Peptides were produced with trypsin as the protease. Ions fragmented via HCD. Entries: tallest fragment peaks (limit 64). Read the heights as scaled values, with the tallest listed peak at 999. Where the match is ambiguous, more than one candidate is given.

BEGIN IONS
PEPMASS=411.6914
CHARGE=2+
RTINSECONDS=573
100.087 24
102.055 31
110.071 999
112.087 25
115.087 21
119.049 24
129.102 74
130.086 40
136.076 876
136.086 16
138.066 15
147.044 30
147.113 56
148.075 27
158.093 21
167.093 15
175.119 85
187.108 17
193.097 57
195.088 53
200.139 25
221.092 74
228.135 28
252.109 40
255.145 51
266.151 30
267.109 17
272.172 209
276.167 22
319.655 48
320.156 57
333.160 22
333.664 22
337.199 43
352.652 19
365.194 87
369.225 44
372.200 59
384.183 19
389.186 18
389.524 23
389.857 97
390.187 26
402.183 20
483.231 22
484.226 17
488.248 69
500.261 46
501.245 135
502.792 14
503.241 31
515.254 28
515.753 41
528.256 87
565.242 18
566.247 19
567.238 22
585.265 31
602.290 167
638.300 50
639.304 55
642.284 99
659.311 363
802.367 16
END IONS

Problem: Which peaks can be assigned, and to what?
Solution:
- 175.119: y(1)+ +R
- 272.172: y(2)+ +P
- 488.248: y(4)+ +SE
- 602.290: y(5)+ +N
- 659.311: y(6)+ +G
- 221.092: b(2)+ +YG
- 158.093: y(1)-NH3+
- 255.145: y(2)-NH3+
- 585.265: y(5)-NH3+
- 642.284: y(6)-NH3+
- 193.097: a(2)+
- 102.055: immonium E
- 112.087: immonium R-NH3
- 136.076: immonium Y

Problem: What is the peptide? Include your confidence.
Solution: YGNSEPR (confidence 0.99)
Looks chimeric with: HGGLYHENM(ox)R (3+), giving b(2)+ 195.088, b(3)+ 252.109, b(4)+ 365.194, b(5)+ 528.256, y(4)+ 565.242